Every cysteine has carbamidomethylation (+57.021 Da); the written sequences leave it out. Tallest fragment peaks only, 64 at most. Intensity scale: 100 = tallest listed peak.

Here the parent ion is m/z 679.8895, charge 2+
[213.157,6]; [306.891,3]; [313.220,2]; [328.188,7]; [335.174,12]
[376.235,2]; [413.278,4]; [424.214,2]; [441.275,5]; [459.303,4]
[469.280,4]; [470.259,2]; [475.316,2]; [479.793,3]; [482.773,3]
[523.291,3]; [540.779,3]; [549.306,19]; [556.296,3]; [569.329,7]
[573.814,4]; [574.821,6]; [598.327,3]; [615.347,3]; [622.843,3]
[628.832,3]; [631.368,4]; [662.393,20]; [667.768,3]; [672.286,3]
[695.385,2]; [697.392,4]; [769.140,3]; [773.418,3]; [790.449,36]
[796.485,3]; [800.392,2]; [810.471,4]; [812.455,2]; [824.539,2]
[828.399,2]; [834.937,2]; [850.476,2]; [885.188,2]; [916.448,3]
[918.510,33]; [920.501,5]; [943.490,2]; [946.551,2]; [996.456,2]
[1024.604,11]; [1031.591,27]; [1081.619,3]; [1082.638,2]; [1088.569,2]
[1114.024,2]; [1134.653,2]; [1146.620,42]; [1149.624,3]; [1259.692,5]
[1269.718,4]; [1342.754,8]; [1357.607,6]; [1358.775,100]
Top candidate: VLDLQQIK[+86.0368]GMK
Certainty: 0.90
Mods: hydroxyisobutyrylation on K8 | Error: +0.4 ppm | Share of listed intensity explained: 74% | Backbone bonds with an ion: 9 of 10 | Protein: 26S proteasome non-ATPase regulatory subunit 13 (Psmd13, Q9WVJ2) | Organism: Mus musculus | Neutral mass: 1357.764 Da
Interpreted peaks:
[213.157,6] = b2; [306.891,3] = ?; [313.220,2] = ?; [328.188,7] = b3; [335.174,12] = y3
[376.235,2] = ?; [413.278,4] = a4; [424.214,2] = ?; [441.275,5] = b4; [459.303,4] = ?
[469.280,4] = ?; [470.259,2] = internal LDLQ; [475.316,2] = ?; [479.793,3] = ?; [482.773,3] = ?
[523.291,3] = ?; [540.779,3] = ?; [549.306,19] = y4; [556.296,3] = ?; [569.329,7] = b5
[573.814,4] = y9++; [574.821,6] = ?; [598.327,3] = b10-NH3++; [615.347,3] = ?; [622.843,3] = ?
[628.832,3] = ?; [631.368,4] = ?; [662.393,20] = y5; [667.768,3] = ?; [672.286,3] = ?
[695.385,2] = ?; [697.392,4] = b6; [769.140,3] = ?; [773.418,3] = y6-NH3; [790.449,36] = y6
[796.485,3] = ?; [800.392,2] = ?; [810.471,4] = b7; [812.455,2] = ?; [824.539,2] = ?
[828.399,2] = ?; [834.937,2] = ?; [850.476,2] = ?; [885.188,2] = ?; [916.448,3] = ?
[918.510,33] = y7; [920.501,5] = ?; [943.490,2] = ?; [946.551,2] = ?; [996.456,2] = ?
[1024.604,11] = b8; [1031.591,27] = y8; [1081.619,3] = b9; [1082.638,2] = ?; [1088.569,2] = ?
[1114.024,2] = ?; [1134.653,2] = ?; [1146.620,42] = y9; [1149.624,3] = ?; [1259.692,5] = y10
[1269.718,4] = ?; [1342.754,8] = ?; [1357.607,6] = ?; [1358.775,100] = p

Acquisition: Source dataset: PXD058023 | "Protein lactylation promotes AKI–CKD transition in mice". Sample organism: Mus musculus. Experimental condition: material: kidney. Protein cleavage by trypsin. Acquisition was done on timsTOF Pro. Fragment peaks have been charge-reduced to 1+ wherever their charge could be determined.